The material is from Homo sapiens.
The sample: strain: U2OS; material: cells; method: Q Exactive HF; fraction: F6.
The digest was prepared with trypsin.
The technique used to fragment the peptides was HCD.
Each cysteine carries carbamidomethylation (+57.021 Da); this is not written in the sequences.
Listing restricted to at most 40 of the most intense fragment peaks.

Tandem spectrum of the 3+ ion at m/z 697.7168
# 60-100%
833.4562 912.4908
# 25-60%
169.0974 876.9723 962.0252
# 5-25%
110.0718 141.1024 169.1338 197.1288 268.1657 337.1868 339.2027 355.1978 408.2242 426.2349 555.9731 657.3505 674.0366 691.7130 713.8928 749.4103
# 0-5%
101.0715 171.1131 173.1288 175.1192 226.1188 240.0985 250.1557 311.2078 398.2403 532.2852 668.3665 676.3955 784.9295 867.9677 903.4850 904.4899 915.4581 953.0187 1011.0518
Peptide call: APVASPAALGSTATASPAAPARR - 90%
Mods: none; Elemental formula: C89H151N29O29; Precursor error: +2.5 ppm
Peaks accounted for: 175.1192 y1 | 250.1557 y4^2 | 657.3505 y14^2 | 713.8928 y15^2 | 749.4103 y16^2 | 784.9295 y17^2 | 833.4562 y18^2 | 876.9723 y19^2 | 912.4908 y20^2 | 962.0252 y21^2 | 674.0366 y22^3 | 169.0974 b2 | 268.1657 b3 | 339.2027 b4 | 426.2349 b5 | 867.9677 y19-18^2 | 903.4850 y20-18^2 | 953.0187 y21-18^2 | 408.2242 b5-18 | 904.4899 b11-18 | 141.1024 a2 | 311.2078 a4 | 398.2403 a5 | 691.7130 precursor-18^3 | 169.1338 int PV-28 | 171.1131 int VA | 197.1288 int PV | 337.1868 int PAAP | 355.1978 int PVAS